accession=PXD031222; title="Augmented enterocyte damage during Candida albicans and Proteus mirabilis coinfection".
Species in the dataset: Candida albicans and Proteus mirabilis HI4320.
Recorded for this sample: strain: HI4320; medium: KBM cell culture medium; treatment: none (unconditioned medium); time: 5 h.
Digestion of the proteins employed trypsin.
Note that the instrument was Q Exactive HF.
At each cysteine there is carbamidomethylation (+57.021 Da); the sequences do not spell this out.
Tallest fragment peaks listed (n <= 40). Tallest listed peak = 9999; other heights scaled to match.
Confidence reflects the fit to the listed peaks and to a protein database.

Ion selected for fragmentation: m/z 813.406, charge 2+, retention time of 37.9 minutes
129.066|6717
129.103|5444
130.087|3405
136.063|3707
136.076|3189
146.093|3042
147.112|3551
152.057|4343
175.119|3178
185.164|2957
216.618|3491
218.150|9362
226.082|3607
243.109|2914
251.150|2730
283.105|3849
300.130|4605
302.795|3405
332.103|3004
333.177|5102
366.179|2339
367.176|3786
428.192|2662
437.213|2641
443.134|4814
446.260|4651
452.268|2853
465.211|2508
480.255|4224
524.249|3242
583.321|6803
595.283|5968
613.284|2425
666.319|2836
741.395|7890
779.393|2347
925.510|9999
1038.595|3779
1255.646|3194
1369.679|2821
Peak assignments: [(129.066, "b2"), (129.103, "y1-H2O"), (130.087, "y1-NH3"), (147.112, "y1"), (218.150, "y2"), (243.109, "int QN"), (251.150, "int HL"), (300.130, "int QNG"), (332.103, "int NGC"), (333.177, "y3"), (366.179, "int HLD"), (367.176, "int AGTH"), (428.192, "b5"), (437.213, "int HLDA"), (446.260, "y4"), (583.321, "y5"), (741.395, "y7"), (925.510, "y9"), (1038.595, "y10"), (1255.646, "y12"), (1369.679, "y13")]
Best match: GAQNGCIIAGTHLDAK
Probability correct: 99%
Lower-ranked matches: none
Chemical formula: C67H112N22O23S
Theoretical neutral mass: 1624.7991 Da
Share of listed intensity explained: 60%
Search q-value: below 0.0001
Source protein: Carbamoyl phosphate synthase small chain (carA, B4F2U0)
Protein positions: 126-141
Neutral mass: 1624.797 Da
Order taken from the database: G1-A2, I8-A9, G10-T11